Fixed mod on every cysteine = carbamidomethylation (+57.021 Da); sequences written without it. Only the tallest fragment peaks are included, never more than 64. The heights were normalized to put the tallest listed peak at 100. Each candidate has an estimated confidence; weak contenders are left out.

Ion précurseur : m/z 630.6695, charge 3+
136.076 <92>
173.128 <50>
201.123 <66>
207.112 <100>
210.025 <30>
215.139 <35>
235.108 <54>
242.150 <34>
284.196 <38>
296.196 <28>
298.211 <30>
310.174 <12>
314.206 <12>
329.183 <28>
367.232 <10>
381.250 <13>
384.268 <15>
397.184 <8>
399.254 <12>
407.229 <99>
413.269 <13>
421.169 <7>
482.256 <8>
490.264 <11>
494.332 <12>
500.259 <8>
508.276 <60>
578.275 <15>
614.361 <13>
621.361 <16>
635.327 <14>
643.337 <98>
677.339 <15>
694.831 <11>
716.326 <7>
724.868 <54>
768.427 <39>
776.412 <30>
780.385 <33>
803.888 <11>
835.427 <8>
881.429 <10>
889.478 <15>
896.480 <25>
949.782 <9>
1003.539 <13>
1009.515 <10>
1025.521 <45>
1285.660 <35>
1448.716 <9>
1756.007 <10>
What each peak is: 578.275 y4, 677.339 y5, 776.412 y6, 889.478 y7, 1003.539 y8, 1285.660 y11, 643.337 y11 2+, 1448.716 y12, 724.868 y12 2+, 201.123 b2, 314.206 b3, 780.385 y13-NH3 2+, 296.196 b3-H2O, 173.128 a2, 329.183 internal SLQ, 397.184 internal PNAN, 136.076 immonium Y
Matches:
1. ISLQYPNANLVVCKDR	0.99
Modified residues: only the fixed ones | Chemical formula: C82H136N24O25S | Error: +2.0 ppm | Intensity explained: 42% | Cleavages seen: 9 of 15 | Taxon: Caenorhabditis elegans | Precursor neutral mass: 1888.987 Da

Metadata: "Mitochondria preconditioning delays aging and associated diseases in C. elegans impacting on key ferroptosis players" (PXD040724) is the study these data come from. Derived from Caenorhabditis elegans. Sample details: material: whole worms; extract: tryptic digest of worm lysate. The digestion used trypsin. These spectra were measured on Q Exactive.